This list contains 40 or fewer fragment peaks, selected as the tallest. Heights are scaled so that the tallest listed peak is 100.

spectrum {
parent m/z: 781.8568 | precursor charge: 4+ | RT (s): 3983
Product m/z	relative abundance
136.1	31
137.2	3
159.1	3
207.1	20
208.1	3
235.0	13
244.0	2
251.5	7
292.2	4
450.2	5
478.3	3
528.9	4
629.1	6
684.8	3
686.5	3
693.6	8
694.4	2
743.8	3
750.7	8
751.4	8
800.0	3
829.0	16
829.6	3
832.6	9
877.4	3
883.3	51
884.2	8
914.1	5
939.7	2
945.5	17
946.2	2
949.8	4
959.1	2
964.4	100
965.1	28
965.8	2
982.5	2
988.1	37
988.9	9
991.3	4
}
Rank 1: YAGWYSVRDEAYYDEAETALGPDGNRR, probability 99%
PTMs: none | Chemical formula: C137H194N38O47 | Theoretical neutral mass: 3123.3959 Da | Cleavages seen: 10 of 26 | Protein: Methionine--tRNA ligase (metG, A0AAX3WCV8) | Residues: 128-154
Marked peaks:
imm. Y 136.1
imm. W 159.1
a2 207.1
b2 235.0
b3 292.2
a4 450.2
y10++ 528.9
y13++ 693.6
y14++ 750.7
y22+++ 829.0
y15++ 832.6
y23+++ 883.3
y16++ 914.1
y24+++ 945.5
y25+++ 964.4
y26+++ 988.1

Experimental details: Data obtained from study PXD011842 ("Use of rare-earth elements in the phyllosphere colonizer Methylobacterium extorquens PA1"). Origin (species): Methylorubrum extorquens PA1. Conditions of this sample: strain: PA1; material: bacterial cells. The proteins were cleaved with trypsin. Measured on Orbitrap Fusion (HCD). The fragment scans are low resolution (about ±0.5 m/z).